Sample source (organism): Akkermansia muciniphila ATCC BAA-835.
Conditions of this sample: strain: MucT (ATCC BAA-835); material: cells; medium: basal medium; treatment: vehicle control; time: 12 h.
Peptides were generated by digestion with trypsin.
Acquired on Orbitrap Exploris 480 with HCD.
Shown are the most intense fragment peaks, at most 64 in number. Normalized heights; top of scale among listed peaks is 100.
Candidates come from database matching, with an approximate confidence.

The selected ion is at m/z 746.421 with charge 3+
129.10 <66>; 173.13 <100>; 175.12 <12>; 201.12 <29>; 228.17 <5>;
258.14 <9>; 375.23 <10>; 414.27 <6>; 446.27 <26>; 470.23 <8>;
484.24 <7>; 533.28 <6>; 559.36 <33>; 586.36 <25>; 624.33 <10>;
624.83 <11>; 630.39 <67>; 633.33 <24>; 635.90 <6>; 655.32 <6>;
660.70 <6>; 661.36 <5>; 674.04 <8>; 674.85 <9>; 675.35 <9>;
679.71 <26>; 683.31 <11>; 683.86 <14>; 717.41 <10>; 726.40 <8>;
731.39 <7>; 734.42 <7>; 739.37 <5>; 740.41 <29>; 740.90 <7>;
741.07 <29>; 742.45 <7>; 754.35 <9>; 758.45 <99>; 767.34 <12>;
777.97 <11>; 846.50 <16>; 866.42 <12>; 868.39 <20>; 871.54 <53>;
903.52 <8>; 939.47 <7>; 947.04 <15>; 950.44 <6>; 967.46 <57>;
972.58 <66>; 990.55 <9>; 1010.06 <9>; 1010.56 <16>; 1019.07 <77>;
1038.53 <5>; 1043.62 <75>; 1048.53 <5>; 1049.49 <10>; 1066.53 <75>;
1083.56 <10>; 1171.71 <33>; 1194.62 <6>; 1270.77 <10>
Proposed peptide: SLGSSNHANVVKATLQALASLR
Match confidence: very high
Modifications: none | Molecular formula: C95H165N31O31 | Cleavages seen: 20 of 21 | Observed mass: 2236.241 Da
What each peak is: a2 at 173.13, y1 at 175.12, b2 at 201.12, int(VK) at 228.17, b3 at 258.14, y3 at 375.23, int(KATL) at 414.27, y4 at 446.27, b10++ at 484.24, y5 at 559.36, y11++ at 586.36, b13-H2O++ at 624.33, y6 at 630.39, b13++ at 633.33, y12++ at 635.90, a7 at 655.32, y19+++ at 660.70, b14-H2O++ at 674.85, b14-NH3++ at 675.35, y20+++ at 679.71, b7 at 683.31, b14++ at 683.86, y21+++ at 717.41, b15-H2O++ at 731.39, y14++ at 742.45, b8 at 754.35, y7 at 758.45, y15++ at 777.97, y16++ at 846.50, b9 at 868.39, y8 at 871.54, y17++ at 903.52, a10 at 939.47, y18++ at 947.04, b10-NH3 at 950.44, b10 at 967.46, y9 at 972.58, y19++ at 990.55, y20-H2O++ at 1010.06, y20-NH3++ at 1010.56, y20++ at 1019.07, a11 at 1038.53, y10 at 1043.62, b11-H2O at 1048.53, b11-NH3 at 1049.49, b11 at 1066.53, y11 at 1171.71, b12 at 1194.62, y12 at 1270.77